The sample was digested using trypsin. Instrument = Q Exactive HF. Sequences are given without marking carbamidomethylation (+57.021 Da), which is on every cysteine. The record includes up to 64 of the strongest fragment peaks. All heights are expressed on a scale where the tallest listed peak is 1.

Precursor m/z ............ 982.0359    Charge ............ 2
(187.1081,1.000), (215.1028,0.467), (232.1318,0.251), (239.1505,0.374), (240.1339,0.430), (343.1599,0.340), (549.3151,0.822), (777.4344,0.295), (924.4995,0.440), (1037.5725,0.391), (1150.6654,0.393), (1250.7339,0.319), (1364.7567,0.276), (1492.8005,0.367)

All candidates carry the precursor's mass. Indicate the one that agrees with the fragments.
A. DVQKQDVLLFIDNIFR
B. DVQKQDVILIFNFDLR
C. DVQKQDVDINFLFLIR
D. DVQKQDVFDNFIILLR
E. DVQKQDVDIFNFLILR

Choice A (DVQKQDVLLFIDNIFR).

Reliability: 99%
Ions assigned:
ion	m/z
a2	187.1081
b2	215.1028
b3	343.1599
y4	549.3151
y6	777.4344
y7	924.4995
y8	1037.5725
y9	1150.6654
y11	1364.7567
y12	1492.8005